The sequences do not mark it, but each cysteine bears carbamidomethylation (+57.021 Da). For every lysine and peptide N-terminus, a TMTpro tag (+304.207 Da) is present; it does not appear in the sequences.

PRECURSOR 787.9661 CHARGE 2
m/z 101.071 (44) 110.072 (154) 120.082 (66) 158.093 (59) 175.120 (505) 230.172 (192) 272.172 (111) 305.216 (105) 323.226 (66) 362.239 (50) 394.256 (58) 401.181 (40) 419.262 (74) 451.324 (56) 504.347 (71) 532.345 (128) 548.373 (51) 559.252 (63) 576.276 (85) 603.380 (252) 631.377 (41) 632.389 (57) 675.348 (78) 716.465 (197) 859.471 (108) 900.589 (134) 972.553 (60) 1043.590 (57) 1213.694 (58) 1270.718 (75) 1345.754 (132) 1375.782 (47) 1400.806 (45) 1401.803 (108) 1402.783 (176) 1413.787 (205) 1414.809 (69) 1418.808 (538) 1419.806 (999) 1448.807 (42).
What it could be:
* GGLALALVGTQDR: secure, 99%
Mods: only the fixed ones
Chemical formula: C62[13C]7H120N18[15N]2O21
Theoretical neutral mass: 1573.9112 Da
Precursor mass error: +4.1 ppm
Intensity explained: 41%
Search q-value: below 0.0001
Protein match: Arf-GAP with GTPase, ANK repeat and PH domain-containing protein 2 (Agap2, Q3UHD9)
Precursor neutral mass: 1573.918 Da
Order taken from the database: A6-L7, G9-D12
Interpreted peaks: immonium Q at 101.071, y1-NH3 at 158.093, y1 at 175.120, whole tag at 305.216, b1 at 362.239, y3-NH3 at 401.181, b2 at 419.262, a3 at 504.347, b3 at 532.345, y5-NH3 at 559.252, y5 at 576.276, b4 at 603.380, y6 at 675.348, b5 at 716.465, y8 at 859.471, b7 at 900.589, y9 at 972.553, y10 at 1043.590, y12 at 1213.694, b12 at 1400.806

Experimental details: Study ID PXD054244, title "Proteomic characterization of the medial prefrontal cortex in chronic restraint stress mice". The sample was taken from Mus musculus. Peptides were generated by digestion with trypsin. The measurements were made on Orbitrap Fusion Lumos.